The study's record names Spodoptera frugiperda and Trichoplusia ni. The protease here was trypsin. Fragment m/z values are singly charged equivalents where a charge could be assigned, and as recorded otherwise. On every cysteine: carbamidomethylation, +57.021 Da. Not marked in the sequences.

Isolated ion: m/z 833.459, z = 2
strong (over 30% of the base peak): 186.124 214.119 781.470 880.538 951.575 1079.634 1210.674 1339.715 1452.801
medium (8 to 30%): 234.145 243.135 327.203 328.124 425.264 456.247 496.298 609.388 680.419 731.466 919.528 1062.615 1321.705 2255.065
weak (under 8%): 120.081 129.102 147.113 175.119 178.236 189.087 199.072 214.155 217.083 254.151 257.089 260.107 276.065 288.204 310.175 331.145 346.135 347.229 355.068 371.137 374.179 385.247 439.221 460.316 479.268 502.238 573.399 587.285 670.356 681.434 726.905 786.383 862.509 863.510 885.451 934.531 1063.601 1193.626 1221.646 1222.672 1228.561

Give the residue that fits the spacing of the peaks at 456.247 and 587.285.
The gap amounts to 131.038; the matching residue is methionine (M) at residue mass 131.040.

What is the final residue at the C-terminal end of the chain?
R (arginine).

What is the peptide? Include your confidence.
NVIEMQAVTALAHLR
Certainty: near certain, 99%

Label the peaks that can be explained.
mz,ion
175.12,y(1)
186.12,a(2)
214.12,b(2)
243.14,int. IE
260.11,int. MQ
288.20,y(2)
310.18,b(3)-17
327.20,b(3)
331.15,int. MQA
385.25,int. VTAL
425.26,y(3)
439.22,b(4)-17
456.25,b(4)
479.27,y(4)-17
496.30,y(4)
587.29,b(5)
609.39,y(5)
670.36,y(12)^2
680.42,y(6)
726.91,y(13)^2
781.47,y(7)
786.38,b(7)
863.51,y(8)-17
880.54,y(8)
885.45,b(8)
951.58,y(9)
1062.62,y(10)-17
1079.63,y(10)
1210.67,y(11)
1321.71,y(12)-18
1339.72,y(12)
1452.80,y(13)

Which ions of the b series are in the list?
b2, b3, b4, b5, b7 and b8.

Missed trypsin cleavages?
The peptide contains none.